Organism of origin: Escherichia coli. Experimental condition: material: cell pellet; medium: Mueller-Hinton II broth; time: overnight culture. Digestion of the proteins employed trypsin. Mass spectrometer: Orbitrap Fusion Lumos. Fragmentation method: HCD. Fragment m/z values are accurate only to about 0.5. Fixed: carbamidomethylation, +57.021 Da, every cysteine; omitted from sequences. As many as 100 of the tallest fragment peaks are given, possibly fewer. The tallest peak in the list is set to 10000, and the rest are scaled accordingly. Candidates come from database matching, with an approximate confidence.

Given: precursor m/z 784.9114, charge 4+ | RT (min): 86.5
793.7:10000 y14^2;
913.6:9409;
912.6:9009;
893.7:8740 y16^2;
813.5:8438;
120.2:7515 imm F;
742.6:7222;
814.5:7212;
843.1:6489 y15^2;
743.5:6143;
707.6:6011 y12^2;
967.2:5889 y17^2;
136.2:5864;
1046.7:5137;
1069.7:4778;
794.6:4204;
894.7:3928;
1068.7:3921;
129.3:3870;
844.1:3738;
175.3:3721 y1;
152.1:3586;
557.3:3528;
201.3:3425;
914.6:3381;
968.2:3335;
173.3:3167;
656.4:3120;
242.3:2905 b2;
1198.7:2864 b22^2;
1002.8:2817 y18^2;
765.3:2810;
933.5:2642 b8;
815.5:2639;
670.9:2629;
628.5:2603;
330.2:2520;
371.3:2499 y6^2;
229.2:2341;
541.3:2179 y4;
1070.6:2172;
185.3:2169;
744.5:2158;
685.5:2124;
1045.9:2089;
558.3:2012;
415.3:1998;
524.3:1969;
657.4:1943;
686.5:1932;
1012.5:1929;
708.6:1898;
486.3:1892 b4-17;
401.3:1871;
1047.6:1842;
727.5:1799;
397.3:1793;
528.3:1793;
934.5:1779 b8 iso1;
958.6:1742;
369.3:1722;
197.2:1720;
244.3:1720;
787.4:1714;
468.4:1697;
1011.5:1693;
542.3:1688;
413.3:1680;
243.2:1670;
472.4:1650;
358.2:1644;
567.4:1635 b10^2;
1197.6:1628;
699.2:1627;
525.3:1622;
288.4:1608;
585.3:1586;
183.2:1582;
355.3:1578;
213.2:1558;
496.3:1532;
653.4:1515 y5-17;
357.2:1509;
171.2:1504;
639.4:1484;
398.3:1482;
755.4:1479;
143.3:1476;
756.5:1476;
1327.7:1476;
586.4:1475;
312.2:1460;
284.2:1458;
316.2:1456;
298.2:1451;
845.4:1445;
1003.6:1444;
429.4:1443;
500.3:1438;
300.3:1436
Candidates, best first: {"KLNM[Oxidation]GPEFLSAFTVGDQLLW[Trp->Kynurenin]GAAEPLRR": 0.55}
Measured neutral mass: 3135.616 Da